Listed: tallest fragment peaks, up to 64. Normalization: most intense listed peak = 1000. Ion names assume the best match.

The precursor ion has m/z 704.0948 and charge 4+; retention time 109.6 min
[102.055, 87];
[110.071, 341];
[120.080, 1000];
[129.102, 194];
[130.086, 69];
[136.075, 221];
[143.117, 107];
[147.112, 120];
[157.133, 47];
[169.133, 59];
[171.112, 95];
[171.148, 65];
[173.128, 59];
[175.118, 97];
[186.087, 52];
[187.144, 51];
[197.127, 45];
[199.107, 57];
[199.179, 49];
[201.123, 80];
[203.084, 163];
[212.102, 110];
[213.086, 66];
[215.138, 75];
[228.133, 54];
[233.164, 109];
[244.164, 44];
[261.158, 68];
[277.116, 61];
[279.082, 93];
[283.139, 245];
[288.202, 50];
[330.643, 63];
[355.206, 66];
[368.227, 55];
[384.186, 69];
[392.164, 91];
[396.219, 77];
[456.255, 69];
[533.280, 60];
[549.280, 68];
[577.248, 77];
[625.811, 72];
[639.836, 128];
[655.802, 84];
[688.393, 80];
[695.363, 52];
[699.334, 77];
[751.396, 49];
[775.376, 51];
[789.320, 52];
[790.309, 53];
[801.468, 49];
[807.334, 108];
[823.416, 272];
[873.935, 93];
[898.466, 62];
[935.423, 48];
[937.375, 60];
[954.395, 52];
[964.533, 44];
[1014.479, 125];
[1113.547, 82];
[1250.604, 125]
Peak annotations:
y1: 147.112
y3: 355.206
y4: 456.255
y6: 699.334
y9: 1014.479
y10: 1113.547
y11: 1250.604
y11++: 625.811
y15++: 823.416
y15+++: 549.280
y16++: 873.935
b2: 279.082
b3: 392.164
b5: 577.248
b7: 807.334
b8: 954.395
y1-H2O: 129.102
y1-NH3: 130.086
y2-NH3: 201.123
b7-H2O: 789.320
b7-NH3: 790.309
b8-NH3: 937.375
TP-CO internal: 171.112
NA internal: 186.087
LT-CO internal: 187.144
LT-H2O internal: 197.127
TP internal: 199.107
PN internal: 212.102
LT internal: 215.138
LN internal: 228.133
FL-CO internal: 233.164
FL internal: 261.158
EF internal: 277.116
PNA internal: 283.139
TPNA internal: 384.186
PNAI internal: 396.219
PNAIH internal: 533.280
immonium E: 102.055
immonium H: 110.071
immonium F: 120.080
Rank 1: M[Oxidation]MLNATEFLTPNAIHVDTVNETHAK
Est. probability: 0.55
Not ruled out: MM[Oxidation]LNATEFLTPNAIHVDTVNETHAK (prob. 0.45)
Same sequence; the site is what is uncertain.

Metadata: Proteins were subjected to digestion with trypsin. For these measurements the instrument was Q Exactive and fragmentation was done by HCD.